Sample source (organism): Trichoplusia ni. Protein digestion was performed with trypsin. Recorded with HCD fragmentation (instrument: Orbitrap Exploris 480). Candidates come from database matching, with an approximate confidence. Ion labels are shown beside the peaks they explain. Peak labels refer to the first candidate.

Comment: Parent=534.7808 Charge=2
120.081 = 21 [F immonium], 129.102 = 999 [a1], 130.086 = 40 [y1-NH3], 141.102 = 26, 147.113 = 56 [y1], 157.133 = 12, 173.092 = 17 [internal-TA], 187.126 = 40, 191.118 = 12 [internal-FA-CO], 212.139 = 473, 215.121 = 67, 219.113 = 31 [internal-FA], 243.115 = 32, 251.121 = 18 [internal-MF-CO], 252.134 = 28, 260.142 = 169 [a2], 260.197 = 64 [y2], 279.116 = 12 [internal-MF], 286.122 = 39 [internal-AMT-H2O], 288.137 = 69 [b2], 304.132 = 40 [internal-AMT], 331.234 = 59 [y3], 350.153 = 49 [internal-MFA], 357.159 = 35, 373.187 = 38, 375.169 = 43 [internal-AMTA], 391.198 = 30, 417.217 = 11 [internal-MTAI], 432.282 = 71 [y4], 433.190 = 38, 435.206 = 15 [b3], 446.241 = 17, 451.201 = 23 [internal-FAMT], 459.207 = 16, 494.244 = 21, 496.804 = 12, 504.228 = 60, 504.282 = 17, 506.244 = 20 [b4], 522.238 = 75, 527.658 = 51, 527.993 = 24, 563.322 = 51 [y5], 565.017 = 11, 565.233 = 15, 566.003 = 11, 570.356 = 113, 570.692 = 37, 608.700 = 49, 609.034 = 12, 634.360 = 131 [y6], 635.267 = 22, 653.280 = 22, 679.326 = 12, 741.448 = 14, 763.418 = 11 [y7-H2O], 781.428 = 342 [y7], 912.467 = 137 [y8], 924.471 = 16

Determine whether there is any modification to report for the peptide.
Yes. Modification entry: carbamidomethylation on the N-terminus.

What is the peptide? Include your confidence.
[Carbamidomethyl]-VMFAMTAIK [0.85]; other [0.15]

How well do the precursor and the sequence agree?
theoretical_mz=534.7827; error=-3.5 ppm.

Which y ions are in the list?
y1, y2, y3, y4, y5, y6, y7 and y8.